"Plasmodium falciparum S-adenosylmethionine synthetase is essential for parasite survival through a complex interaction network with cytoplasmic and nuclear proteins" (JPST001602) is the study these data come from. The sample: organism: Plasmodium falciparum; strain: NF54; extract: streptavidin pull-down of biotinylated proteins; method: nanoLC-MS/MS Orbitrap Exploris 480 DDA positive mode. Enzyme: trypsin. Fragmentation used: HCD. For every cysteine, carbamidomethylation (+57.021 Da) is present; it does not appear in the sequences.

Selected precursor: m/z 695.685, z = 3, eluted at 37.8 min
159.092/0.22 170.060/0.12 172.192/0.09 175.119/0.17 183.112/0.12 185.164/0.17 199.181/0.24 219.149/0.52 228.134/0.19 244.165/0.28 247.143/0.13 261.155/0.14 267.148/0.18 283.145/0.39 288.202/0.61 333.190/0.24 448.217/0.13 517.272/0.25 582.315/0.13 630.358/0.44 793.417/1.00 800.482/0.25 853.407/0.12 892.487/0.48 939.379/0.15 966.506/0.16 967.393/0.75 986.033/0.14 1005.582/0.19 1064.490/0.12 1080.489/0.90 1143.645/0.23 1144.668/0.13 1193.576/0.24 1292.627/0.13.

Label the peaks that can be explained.
175.119 → y1+
288.202 → y2+
517.272 → y4+
630.358 → y5+
793.417 → y6+
892.487 → y7+
1005.582 → y8+
967.393 → b8+
1080.489 → b9+
1193.576 → b10+
1292.627 → b11+
185.164 → a2+
228.134 → int. LN

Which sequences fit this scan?
1) VIEDHDEEILVYLNDIR (highly likely)

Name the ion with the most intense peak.
The identity of the m/z 793.417 peak is y6+: the last 6 residues (YLNDIR), charge 1+.